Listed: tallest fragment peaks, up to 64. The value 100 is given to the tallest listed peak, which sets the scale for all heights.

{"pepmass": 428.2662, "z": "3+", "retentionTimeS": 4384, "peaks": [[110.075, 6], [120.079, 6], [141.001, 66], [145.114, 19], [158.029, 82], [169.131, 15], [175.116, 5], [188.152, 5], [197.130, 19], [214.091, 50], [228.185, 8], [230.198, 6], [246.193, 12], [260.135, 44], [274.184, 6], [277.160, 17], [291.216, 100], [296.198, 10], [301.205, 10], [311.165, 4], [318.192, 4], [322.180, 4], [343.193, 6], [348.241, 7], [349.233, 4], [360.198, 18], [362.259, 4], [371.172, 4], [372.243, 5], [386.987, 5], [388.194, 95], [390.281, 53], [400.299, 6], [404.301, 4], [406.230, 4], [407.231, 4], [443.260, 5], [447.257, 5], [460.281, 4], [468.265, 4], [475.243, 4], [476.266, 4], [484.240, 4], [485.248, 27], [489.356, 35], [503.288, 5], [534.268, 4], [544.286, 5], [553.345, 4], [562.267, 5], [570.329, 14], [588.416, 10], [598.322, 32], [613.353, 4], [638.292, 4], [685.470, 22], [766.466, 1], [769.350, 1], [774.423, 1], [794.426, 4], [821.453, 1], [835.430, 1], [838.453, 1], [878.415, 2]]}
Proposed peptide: [iTRAQ4plex]-DQPLPVVVK[iTRAQ4plex], 99%
Elemental formula: C54[13C]6H103N13[15N]2O15 | Precursor mass error: -10.3 ppm | Cleavages seen: 8 of 8 | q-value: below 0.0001 | Source protein: Phosphoribosylamine--glycine ligase (purD, A0A2W1KCP5) | Taxon: Acidithiobacillus ferrooxidans | Measured neutral mass: 1281.777 Da
Peak identities: b1 at 260.135, y1-NH3 at 274.184, y1 at 291.216, int PVV at 296.198, a2 at 360.198, b2-NH3 at 371.172, b2 at 388.194, y2 at 390.281, b3 at 485.248, y3 at 489.356, y4 at 588.416, b4 at 598.322, y5 at 685.470

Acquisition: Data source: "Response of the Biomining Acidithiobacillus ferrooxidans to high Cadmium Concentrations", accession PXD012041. The sample was taken from Acidithiobacillus ferrooxidans ATCC 53993. The sample: strain: ATCC 53993; material: cells; itraq mix: control (114), adapted to 100 mM CdSO4 (115), 60 min shock in 75 mM CdSO4 (116). Protease: trypsin. The instrument used was TripleTOF 5600.